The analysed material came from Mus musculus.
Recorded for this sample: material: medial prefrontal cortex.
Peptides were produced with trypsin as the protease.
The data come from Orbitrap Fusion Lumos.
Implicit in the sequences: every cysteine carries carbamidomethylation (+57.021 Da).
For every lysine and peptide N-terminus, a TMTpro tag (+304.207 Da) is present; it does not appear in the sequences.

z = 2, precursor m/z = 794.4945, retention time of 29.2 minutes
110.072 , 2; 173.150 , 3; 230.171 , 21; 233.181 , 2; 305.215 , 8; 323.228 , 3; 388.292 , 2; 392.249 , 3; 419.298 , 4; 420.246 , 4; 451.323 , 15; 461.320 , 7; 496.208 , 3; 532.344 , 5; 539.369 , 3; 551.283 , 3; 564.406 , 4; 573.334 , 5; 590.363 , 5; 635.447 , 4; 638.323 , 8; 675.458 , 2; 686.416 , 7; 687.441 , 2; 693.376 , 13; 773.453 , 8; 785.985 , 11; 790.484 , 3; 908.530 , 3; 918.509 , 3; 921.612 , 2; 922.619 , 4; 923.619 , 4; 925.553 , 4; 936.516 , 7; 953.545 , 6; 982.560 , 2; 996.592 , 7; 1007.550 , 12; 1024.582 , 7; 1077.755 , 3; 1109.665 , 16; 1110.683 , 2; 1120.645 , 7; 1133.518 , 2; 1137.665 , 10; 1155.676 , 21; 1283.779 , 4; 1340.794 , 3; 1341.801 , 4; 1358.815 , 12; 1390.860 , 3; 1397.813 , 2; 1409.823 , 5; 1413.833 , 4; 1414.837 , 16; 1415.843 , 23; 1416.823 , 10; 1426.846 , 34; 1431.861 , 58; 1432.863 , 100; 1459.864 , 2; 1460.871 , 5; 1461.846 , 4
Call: REISYAIK
Est. probability: 99%
Modifications: only the fixed ones | Theoretical neutral mass: 1586.9641 Da | Error: +6.5 ppm | Residues the ladder does not order: I3-S4
Fragment annotation: 451.323 y1 | 564.406 y2 | 635.447 y3 | 461.320 b1 | 590.363 b2 | 790.484 b4 | 953.545 b5 | 1024.582 b6 | 1137.665 b7 | 1109.665 y7-H2O | 573.334 b2-NH3 | 686.416 b3-NH3 | 773.453 b4-NH3 | 936.516 b5-NH3 | 1007.550 b6-NH3 | 1120.645 b7-NH3 | 675.458 a3 | 925.553 a5 | 996.592 a6 | 785.985 parent-NH3(2+) | 305.215 intact tag